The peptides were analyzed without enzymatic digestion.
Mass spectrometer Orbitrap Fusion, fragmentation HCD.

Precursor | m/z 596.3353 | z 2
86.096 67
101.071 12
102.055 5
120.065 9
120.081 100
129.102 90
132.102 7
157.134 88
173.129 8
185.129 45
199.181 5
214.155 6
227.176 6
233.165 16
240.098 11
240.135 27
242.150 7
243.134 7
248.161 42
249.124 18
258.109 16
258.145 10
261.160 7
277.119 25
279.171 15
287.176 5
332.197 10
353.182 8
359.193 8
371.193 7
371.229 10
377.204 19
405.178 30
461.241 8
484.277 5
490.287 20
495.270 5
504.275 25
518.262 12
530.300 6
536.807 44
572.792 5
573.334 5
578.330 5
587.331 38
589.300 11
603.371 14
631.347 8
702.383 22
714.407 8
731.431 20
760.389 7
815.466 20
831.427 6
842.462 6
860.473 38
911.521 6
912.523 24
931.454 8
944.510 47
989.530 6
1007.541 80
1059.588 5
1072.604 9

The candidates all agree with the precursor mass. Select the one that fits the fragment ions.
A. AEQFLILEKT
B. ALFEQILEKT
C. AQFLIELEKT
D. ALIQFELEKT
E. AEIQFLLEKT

B; ALFEQILEKT.

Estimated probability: 99%
Identified fragments: 86.096: imm(L/I); 101.071: imm(Q); 102.055: y1-H2O; 120.065: y1; 120.081: imm(F); 157.134: a2; 185.129: b2; 199.181: internal IL-CO; 214.155: internal QI-CO; 227.176: internal IL; 233.165: internal LF-CO; 240.098: internal EQ-H2O; 240.135: internal EK-H2O; 242.150: internal QI; 243.134: internal LE; 248.161: y2; 249.124: internal FE-CO; 258.109: internal EQ; 258.145: internal EK; 261.160: internal LF; 277.119: internal FE; 332.197: b3; 353.182: internal EQI-H2O; 359.193: y3-H2O; 371.193: internal EQI; 371.229: internal LEK; 377.204: y3; 405.178: internal FEQ; 461.241: b4; 484.277: internal EQIL; 490.287: y4; 495.270: y8-H2O²⁺; 504.275: y8²⁺; 518.262: internal LFEQ; 536.807: b9²⁺; 587.331: precursor-H2O²⁺; 589.300: b5; 603.371: y5; 702.383: b6; 714.407: y6-NH3; 731.431: y6; 815.466: b7; 842.462: y7-H2O; 860.473: y7; 944.510: b8; 989.530: y8-H2O; 1007.541: y8; 1072.604: b9